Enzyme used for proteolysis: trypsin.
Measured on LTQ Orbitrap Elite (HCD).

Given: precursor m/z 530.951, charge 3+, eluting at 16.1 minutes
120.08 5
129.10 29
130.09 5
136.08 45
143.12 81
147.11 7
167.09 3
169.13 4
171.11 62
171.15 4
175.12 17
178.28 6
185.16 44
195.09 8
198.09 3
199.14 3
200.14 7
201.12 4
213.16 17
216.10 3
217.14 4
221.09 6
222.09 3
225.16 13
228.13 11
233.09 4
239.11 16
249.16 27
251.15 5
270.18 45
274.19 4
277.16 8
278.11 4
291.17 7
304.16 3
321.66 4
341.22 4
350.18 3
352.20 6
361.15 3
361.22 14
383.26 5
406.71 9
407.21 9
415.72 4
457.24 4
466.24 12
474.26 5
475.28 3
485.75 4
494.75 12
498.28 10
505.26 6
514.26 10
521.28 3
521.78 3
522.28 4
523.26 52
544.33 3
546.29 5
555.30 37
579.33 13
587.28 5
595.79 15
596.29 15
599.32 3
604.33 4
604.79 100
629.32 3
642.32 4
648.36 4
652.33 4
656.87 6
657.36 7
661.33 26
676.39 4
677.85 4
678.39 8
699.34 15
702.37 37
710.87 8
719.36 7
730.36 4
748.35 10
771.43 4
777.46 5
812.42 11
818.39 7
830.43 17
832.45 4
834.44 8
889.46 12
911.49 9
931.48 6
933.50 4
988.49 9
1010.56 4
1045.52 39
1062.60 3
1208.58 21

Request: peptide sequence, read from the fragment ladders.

Precursor m/z 530.951, charge 3+, neutral mass 1589.831 Da.

The y series is read from the C-terminus and starts from water plus a proton (19.018):
y1 175.12: +156.10 = R
y2 274.19: +99.07 = V
y3 361.22: +87.03 = S
y4 498.28: +137.06 = H
y5 555.30: +57.02 = G
y6 702.37: +147.07 = F
y7 830.43: +128.06 = Q
y8 931.48: +101.05 = T
y9 988.49: +57.01 = G
y10 1045.52: +57.03 = G
y11 1208.58: +163.06 = Y
From the end of the y ladder to the whole peptide (MH+): 382.26 = a stretch of undetermined residues

b series (read from the N-terminus; start 1.007, a proton):
b2 171.11: +170.10 = possibly A + V, or G + L/I
b3 270.18: +99.07 = V
b4 383.26: +113.08 = L/I

From these steps alone: {170.10}VLYGGTQFGHSVR. L = Leu or Ile.

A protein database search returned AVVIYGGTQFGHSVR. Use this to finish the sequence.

Gap 170.10 -> AV (170.106)
Total: 1589.831 Da calculated, 1589.831 Da from the precursor.

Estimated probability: 0.99
Peaks accounted for:
| m/z | ion |
|---|---|
| 120.08 | Imm-F |
| 136.08 | Imm-Y |
| 143.12 | a2 |
| 167.09 | GH-CO internal |
| 171.11 | b2 |
| 171.15 | VV-CO internal |
| 175.12 | y1 |
| 185.16 | VI-CO internal |
| 195.09 | GH internal |
| 198.09 | GGT-H2O internal |
| 199.14 | VV internal |
| 213.16 | VI internal |
| 216.10 | GGT internal |
| 221.09 | YG internal |
| 249.16 | IY-CO internal |
| 270.18 | b3 |
| 274.19 | y2 |
| 277.16 | IY internal |
| 278.11 | YGG internal |
| 361.22 | y3 |
| 383.26 | b4 |
| 406.71 | y7-H2O++ |
| 407.21 | y7-NH3++ |
| 415.72 | y7++ |
| 457.24 | y8-H2O++ |
| 466.24 | y8++ |
| 485.75 | y9-H2O++ |
| 494.75 | y9++ |
| 498.28 | y4 |
| 514.26 | y10-H2O++ |
| 523.26 | y10++ |
| 555.30 | y5 |
| 595.79 | y11-H2O++ |
| 596.29 | y11-H2O++ iso1 |
| 604.79 | y11++ |
| 652.33 | y12-H2O++ |
| 661.33 | y12++ |
| 702.37 | y6 |
| 710.87 | y13++ |
| 812.42 | y7-H2O |
| 830.43 | y7 |
| 931.48 | y8 |
| 988.49 | y9 |
| 1045.52 | y10 |
| 1208.58 | y11 |